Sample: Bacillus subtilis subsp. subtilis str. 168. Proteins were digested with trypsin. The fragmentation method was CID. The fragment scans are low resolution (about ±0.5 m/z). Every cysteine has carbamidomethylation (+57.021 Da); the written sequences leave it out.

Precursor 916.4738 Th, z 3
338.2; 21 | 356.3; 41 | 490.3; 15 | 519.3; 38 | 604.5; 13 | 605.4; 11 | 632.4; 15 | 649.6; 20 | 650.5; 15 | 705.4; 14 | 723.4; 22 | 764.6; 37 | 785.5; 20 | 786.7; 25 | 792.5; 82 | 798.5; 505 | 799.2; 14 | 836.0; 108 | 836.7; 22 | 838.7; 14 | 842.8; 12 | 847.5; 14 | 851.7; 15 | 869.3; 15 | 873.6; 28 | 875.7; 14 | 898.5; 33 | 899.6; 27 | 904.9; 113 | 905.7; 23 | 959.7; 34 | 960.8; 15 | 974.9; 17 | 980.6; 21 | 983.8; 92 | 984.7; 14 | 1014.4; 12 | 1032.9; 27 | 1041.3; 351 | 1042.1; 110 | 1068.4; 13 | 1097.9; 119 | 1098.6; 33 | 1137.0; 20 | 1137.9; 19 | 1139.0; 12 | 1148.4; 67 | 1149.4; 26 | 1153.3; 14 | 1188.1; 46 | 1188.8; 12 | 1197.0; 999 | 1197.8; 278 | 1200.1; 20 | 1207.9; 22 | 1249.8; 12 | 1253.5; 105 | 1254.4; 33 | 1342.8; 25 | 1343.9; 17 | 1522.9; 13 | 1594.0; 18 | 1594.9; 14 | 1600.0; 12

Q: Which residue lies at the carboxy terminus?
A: Lysine, symbol K.

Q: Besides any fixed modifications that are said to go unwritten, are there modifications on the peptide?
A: None to report.

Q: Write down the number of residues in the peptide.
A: Residues: 26.

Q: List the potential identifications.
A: QNLPTIDQTSEEALAGVEKGAYVVSK
Chance of being right: 99%

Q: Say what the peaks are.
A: 723.4 = y7+ | 980.6 = y9+ | 983.8 = y19++ | 1097.9 = y21++ | 1148.4 = y22++ | 1197.0 = y23++ | 798.5 = y23+++ | 1253.5 = y24++ | 836.0 = y24+++ | 356.3 = b3+ | 1098.6 = b10+ | 338.2 = b3-H2O+ | 792.5 = y23-NH3+++ or y23-H2O+++ | 1041.3 = y20++ or b20++

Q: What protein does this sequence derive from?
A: Transketolase (tkt, P45694), residues 521 to 546.

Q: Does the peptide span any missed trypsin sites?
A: 1 found, after K19.